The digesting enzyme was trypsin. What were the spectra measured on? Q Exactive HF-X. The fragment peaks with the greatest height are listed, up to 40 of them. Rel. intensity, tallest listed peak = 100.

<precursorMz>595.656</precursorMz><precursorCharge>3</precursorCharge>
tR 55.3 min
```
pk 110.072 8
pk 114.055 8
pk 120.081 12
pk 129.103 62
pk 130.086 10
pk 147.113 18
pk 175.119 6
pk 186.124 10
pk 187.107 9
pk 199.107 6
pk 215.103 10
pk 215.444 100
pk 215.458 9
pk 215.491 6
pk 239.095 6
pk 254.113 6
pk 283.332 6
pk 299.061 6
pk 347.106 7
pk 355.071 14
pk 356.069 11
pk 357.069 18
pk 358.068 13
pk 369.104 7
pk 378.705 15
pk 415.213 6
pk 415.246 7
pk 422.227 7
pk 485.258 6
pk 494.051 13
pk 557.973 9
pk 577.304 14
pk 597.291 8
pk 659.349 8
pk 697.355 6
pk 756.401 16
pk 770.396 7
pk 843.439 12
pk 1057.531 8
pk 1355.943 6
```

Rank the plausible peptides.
{"[Acetyl]-ATGKTVKDVSPHEFVK": "99%"}

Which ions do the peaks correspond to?
H immonium at 110.072 | b1 at 114.055 | F immonium at 120.081 | y1-H2O at 129.103 | y1-NH3 at 130.086 | y1 at 147.113 | a2 at 187.107 | b2 at 215.103 | b3-H2O at 254.113 | y6(2+) at 378.705 | b8(2+) at 422.227 | y15(3+) at 557.973 | y5 at 659.349 | y6 at 756.401 | b14(2+) at 770.396 | y7 at 843.439 | y9 at 1057.531